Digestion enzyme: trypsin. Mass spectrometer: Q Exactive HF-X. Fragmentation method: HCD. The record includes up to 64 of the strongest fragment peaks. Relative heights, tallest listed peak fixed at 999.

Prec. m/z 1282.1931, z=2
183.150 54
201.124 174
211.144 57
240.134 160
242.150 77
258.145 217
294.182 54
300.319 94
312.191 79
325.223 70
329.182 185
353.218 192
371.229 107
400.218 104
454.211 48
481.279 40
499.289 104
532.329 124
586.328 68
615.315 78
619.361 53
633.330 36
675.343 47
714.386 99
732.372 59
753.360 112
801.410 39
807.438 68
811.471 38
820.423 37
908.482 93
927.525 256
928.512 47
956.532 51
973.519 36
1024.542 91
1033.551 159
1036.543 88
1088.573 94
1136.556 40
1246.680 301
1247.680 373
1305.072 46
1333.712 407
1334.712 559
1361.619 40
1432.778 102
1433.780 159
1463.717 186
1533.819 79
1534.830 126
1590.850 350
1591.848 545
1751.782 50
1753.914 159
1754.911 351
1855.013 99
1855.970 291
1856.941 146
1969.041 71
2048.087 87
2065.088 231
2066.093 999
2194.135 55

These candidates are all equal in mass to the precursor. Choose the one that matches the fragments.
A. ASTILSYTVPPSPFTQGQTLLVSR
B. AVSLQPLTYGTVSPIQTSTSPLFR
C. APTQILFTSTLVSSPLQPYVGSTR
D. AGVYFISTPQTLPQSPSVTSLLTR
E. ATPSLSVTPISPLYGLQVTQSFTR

B, that is, AVSLQPLTYGTVSPIQTSTSPLFR. Matched b and y ions by option: 3 for A, 15 for B, 1 for C, 1 for D and 1 for E.

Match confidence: high, 99%
Fragment assignments: 240.134 b3-H2O, 258.145 b3, 294.182 internal PLT-H2O, 312.191 internal PLT, 329.182 internal SLQ, 353.218 b4-H2O, 371.229 b4, 481.279 b5-H2O, 499.289 b5, 532.329 y4, 619.361 y5, 807.438 y7, 908.482 y8, 1024.542 y19-NH3++, 1036.543 y9, 1088.573 y20-NH3++, 1246.680 y11, 1247.680 y11 isotope, 1333.712 y12, 1334.712 y12 isotope, 1432.778 y13, 1433.780 y13 isotope, 1533.819 y14, 1534.830 y14 isotope, 1590.850 y15, 1591.848 y15 isotope, 1753.914 y16, 2048.087 y19-NH3, 2065.088 y19